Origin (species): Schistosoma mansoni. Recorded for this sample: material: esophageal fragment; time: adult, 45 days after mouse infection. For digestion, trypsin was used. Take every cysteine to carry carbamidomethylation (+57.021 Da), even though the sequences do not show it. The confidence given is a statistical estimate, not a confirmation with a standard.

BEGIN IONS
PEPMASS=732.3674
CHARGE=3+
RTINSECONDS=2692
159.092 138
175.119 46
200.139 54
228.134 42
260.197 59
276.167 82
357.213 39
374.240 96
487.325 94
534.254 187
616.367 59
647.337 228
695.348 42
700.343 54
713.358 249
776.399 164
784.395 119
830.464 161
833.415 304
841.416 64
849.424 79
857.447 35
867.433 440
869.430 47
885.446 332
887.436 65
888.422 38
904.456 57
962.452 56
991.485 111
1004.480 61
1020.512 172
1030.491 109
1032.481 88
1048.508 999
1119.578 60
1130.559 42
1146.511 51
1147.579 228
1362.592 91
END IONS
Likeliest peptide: QRELADATYVGSQCELNLK (0.99)
Mods: only the fixed ones | Monoisotopic mass: 2194.0688 Da | Precursor error: +5.3 ppm | Share of listed intensity explained: 67% | Neutral mass: 2194.080 Da
Ions assigned: 1048.508 b9+ | 867.433 b8-H2O+ | 885.446 b8+ | 713.358 b6+ | 1147.579 b10+ | 1020.512 a9+ | 776.399 y6+ | 784.395 b7+ | 991.485 y8+ | 1030.491 b9-H2O+ | 374.240 y3+ | 487.325 y4+ | 887.436 y7-NH3+ | 1119.578 a10+ | 260.197 y2+ | 616.367 y5+ | 904.456 y7+ | 200.139 int LN-CO | 228.134 int LN | 695.348 b6-H2O+ | 1130.559 b10-NH3+ | 357.213 y3-NH3+ | 857.447 a8+